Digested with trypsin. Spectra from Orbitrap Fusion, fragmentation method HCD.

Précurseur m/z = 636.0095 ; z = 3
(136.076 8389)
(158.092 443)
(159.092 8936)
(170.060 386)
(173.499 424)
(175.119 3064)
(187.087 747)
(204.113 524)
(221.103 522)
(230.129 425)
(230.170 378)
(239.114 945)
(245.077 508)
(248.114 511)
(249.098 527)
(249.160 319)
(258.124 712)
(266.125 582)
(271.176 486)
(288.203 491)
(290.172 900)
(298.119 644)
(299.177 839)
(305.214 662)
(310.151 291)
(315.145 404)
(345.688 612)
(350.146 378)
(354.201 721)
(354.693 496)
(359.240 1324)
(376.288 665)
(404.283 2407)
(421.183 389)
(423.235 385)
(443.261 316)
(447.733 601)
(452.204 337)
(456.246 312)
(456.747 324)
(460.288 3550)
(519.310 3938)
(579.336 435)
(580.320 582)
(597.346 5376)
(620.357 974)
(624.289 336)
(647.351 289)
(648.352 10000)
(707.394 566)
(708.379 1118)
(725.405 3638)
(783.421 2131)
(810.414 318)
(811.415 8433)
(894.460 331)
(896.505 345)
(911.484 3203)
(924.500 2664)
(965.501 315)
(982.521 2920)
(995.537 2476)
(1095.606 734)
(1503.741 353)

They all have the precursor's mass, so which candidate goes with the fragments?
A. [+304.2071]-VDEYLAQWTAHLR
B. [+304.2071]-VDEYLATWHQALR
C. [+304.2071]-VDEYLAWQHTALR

C, i.e. [+304.2071]-VDEYLAWQHTALR. Matched b and y ion counts: 15 for A, 13 for B and 17 for C.

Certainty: 99%
Annotation: y1 at 175.12; y2 at 288.20; y3 at 359.24; y4 at 460.29; y5 at 597.35; y5^2 at 299.18; y6 at 725.41; y7 at 911.48; y7^2 at 456.25; y8 at 982.52; y9 at 1095.61; b1 at 404.28; b2 at 519.31; b3 at 648.35; b4 at 811.42; b5 at 924.50; b6 at 995.54; y1-NH3 at 158.09; y2-NH3 at 271.18; y4-NH3 at 443.26; y5-H2O at 579.34; y5-NH3 at 580.32; y5-H2O^2 at 290.17; y6-H2O at 707.39; y6-NH3 at 708.38; y6-H2O^2 at 354.20; y6-NH3^2 at 354.69; y7-NH3 at 894.46; y7-NH3^2 at 447.73; y8-NH3 at 965.50; a1 at 376.29; a3 at 620.36; a4 at 783.42; a5 at 896.51; internal HT-H2O at 221.10; internal AW-CO at 230.13; internal HT at 239.11; internal DE at 245.08; internal AW at 258.12; internal QH at 266.13; internal HTA at 310.15; internal WQ at 315.15; internal HTAL at 423.24; internal WQH at 452.20; imm Y at 136.08; imm W at 159.09; cleaved tag at 305.21; y7^2 iso1 at 456.75